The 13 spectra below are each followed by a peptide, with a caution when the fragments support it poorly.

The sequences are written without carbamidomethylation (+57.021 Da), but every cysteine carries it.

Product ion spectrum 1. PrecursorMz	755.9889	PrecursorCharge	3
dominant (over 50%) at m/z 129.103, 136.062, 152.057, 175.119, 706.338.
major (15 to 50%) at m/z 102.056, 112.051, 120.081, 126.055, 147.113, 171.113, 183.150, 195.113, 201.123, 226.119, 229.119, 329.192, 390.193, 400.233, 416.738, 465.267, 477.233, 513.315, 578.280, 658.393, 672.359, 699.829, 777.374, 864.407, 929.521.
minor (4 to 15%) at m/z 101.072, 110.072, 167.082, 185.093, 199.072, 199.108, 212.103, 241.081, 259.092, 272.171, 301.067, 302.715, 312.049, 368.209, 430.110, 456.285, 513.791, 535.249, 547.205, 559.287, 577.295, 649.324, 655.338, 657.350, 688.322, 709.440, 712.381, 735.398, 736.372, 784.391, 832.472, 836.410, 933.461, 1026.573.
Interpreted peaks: -
Best candidate: no peptide assigned

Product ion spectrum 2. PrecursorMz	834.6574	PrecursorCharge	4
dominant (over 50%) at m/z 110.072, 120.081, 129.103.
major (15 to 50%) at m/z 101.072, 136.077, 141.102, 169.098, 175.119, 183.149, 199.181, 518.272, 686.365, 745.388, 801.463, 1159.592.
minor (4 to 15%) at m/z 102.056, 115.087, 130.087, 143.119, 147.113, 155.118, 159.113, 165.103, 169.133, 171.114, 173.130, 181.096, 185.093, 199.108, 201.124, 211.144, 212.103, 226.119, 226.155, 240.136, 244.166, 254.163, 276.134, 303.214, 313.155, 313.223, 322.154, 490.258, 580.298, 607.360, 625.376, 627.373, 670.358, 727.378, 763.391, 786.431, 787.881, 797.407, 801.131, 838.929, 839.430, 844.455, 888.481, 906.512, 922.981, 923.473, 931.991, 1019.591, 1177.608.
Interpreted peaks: -
Best candidate: unidentified

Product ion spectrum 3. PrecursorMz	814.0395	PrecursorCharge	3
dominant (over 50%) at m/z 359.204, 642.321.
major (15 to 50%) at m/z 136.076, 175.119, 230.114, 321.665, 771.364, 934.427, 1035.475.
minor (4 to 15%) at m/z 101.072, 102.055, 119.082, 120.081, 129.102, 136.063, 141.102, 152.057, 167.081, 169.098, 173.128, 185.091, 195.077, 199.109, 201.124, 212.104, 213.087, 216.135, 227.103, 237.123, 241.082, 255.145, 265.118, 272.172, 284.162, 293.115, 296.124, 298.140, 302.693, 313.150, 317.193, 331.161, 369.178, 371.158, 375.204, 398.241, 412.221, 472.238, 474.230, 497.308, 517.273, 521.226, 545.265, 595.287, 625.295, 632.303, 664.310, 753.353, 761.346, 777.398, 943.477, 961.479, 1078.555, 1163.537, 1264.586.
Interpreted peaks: 101.072 [Q immonium] | 102.055 [E immonium] | 136.076 [Y immonium] | 141.102 [internal PA-CO] | 167.081 [internal SP-H2O] | 169.098 [internal PA] | 173.128 [internal TV-CO] | 175.119 [y1+] | 185.091 [internal SP] | 199.109 [b2-NH3+] | 201.124 [internal TV] | 212.104 [internal TQ-H2O] | 216.135 [b2+] | 227.103 [internal EP] | 230.114 [internal TQ] | 237.123 [internal TY-CO] | 255.145 [y2-NH3+] | 265.118 [internal TY] | 272.172 [y2+] | 293.115 [internal YE] | 298.140 [internal EPA] | 313.150 [y6-NH3++] | 321.665 [y6++] | 331.161 [internal TQT] | 359.204 [y3+] | 371.158 [internal PADS] | 398.241 [b4-H3PO4+] | 474.230 [y4+] | 497.308 [b5-H3PO4+] | 545.265 [y5+] | 595.287 [b5+] | 625.295 [y6-NH3+] | 642.321 [y6+] | 664.310 [b6-H3PO4+] | 753.353 [y7-H2O+] | 771.364 [y7+] | 777.398 [b7-H3PO4+] | 934.427 [y8+] | 1035.475 [y9+] | 1078.555 [b10-H3PO4+] | 1163.537 [y10+] | 1264.586 [y11+]
Best candidate: KSS[Phospho]IVS[Phospho]ITTVTQTYEPADSPR
Reliability: likely, 75%
Lower-ranked matches: KS[Phospho]SIVS[Phospho]ITTVTQTYEPADSPR (long shot, 10%); KSS[Phospho]IVSIT[Phospho]TVTQTYEPADSPR (long shot, 5%); KSS[Phospho]IVSITT[Phospho]VTQTYEPADSPR (long shot, 5%)
Same sequence; the site is what is uncertain.

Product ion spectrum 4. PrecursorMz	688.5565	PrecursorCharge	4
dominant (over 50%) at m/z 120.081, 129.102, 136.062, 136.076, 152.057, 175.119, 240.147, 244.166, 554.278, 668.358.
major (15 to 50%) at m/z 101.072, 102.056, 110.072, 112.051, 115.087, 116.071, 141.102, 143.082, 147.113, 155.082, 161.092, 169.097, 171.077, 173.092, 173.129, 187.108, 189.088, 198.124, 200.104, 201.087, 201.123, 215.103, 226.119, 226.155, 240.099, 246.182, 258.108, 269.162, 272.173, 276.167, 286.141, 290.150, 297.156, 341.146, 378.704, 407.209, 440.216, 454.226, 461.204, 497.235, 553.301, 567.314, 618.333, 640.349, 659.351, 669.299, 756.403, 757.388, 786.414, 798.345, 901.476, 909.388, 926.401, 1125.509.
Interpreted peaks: -
Best candidate: no peptide assigned

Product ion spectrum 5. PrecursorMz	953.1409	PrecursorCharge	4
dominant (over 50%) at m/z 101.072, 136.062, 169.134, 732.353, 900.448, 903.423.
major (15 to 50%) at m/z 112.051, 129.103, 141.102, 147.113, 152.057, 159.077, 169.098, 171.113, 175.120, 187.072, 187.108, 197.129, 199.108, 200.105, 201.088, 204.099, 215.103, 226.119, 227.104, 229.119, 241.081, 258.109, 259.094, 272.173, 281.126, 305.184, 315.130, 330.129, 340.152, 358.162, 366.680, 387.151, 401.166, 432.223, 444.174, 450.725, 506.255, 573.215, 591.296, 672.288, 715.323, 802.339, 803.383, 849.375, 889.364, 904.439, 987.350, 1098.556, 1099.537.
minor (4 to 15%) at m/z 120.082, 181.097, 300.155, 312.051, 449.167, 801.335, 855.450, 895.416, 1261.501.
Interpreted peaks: -
Best candidate: no confident match

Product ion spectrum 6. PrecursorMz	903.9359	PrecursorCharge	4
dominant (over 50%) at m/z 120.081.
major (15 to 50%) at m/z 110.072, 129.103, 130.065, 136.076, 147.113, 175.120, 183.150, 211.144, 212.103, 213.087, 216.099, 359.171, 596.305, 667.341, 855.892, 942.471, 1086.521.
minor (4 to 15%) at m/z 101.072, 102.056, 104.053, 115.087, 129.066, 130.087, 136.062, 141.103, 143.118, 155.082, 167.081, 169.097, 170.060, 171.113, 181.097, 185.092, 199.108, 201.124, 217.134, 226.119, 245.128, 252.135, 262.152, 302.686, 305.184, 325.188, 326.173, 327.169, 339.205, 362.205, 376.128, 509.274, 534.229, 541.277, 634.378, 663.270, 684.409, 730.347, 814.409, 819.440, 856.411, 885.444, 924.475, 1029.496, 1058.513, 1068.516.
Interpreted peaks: -
Best candidate: unassigned

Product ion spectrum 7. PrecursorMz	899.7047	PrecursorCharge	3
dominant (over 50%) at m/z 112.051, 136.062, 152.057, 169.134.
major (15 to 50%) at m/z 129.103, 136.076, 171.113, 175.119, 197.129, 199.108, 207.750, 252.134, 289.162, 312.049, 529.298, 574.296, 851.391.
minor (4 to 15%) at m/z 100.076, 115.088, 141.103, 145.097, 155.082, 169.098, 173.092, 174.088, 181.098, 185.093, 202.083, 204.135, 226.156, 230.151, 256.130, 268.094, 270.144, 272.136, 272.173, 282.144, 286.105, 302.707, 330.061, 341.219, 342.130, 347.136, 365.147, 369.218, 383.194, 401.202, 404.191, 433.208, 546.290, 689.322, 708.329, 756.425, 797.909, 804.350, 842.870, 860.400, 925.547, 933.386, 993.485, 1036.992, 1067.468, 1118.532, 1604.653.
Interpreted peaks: -
Best candidate: not identified

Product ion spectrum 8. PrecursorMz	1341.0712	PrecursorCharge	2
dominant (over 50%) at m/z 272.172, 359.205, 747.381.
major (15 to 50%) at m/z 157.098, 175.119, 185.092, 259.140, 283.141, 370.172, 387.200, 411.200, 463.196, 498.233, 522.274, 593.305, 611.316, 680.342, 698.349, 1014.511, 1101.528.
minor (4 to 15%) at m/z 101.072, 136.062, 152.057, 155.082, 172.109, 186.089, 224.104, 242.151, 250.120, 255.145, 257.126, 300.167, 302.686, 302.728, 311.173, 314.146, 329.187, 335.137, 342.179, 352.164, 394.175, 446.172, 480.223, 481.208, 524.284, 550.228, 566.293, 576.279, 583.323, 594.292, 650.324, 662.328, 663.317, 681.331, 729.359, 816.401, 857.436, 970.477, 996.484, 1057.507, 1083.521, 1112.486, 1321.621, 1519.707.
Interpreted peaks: -
Best candidate: no peptide assigned

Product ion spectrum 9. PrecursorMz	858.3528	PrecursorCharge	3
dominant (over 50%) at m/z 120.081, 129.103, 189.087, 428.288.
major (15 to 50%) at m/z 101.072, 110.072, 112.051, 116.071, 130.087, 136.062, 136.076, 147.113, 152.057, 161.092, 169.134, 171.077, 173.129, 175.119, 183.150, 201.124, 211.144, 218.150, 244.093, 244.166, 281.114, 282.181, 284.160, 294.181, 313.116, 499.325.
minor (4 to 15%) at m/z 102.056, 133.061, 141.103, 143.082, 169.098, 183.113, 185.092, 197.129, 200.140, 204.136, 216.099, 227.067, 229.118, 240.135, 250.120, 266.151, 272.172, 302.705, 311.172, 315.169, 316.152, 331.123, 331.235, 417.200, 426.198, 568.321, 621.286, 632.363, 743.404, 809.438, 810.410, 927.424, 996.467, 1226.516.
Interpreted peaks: -
Best candidate: unidentified

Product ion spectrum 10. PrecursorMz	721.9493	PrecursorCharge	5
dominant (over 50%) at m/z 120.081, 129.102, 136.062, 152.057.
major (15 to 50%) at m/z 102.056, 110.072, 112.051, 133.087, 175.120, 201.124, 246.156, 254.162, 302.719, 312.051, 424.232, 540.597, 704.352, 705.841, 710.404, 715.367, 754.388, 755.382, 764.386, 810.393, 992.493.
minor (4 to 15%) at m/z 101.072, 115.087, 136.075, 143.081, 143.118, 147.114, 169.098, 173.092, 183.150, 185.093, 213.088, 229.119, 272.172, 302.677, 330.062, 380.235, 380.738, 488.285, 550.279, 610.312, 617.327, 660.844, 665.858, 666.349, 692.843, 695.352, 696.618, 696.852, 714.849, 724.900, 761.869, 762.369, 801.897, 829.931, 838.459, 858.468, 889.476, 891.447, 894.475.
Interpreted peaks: -
Best candidate: unidentified

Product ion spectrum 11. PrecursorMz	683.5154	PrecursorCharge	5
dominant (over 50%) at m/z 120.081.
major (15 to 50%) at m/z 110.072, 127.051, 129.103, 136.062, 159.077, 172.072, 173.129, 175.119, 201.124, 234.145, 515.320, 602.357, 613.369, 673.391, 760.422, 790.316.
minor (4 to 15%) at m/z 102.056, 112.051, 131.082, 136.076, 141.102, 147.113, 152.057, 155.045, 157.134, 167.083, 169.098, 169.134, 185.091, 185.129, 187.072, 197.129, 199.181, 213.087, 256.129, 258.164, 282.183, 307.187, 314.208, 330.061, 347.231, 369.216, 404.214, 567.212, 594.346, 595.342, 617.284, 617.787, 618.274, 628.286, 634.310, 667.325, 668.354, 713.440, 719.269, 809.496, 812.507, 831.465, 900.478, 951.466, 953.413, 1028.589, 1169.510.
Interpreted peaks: -
Best candidate: none found

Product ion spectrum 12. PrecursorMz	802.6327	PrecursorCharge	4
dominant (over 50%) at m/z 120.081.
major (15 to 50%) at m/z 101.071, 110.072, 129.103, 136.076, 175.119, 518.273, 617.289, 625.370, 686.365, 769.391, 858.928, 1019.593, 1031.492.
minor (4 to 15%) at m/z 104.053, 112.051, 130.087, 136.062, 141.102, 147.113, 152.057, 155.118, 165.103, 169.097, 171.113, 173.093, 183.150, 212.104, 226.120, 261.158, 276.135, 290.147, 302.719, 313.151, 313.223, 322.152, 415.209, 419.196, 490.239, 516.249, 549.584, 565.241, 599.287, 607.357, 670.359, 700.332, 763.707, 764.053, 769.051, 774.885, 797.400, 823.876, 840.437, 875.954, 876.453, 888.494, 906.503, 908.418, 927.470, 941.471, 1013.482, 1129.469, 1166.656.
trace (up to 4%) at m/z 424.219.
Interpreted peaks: -
Best candidate: unidentified

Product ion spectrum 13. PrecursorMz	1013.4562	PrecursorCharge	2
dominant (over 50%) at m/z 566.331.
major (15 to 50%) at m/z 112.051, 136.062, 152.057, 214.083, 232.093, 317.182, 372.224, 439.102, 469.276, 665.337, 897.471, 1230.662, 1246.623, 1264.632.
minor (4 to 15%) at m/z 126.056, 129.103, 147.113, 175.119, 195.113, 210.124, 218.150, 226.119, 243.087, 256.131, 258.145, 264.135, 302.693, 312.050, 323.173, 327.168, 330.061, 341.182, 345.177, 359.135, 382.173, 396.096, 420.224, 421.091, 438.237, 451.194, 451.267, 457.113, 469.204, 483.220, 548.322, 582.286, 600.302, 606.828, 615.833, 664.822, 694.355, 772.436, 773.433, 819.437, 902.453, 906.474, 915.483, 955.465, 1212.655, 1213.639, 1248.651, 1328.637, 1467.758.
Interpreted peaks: -
Best candidate: no confident match

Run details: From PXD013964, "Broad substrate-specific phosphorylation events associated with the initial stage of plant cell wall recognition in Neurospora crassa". Species: Neurospora crassa. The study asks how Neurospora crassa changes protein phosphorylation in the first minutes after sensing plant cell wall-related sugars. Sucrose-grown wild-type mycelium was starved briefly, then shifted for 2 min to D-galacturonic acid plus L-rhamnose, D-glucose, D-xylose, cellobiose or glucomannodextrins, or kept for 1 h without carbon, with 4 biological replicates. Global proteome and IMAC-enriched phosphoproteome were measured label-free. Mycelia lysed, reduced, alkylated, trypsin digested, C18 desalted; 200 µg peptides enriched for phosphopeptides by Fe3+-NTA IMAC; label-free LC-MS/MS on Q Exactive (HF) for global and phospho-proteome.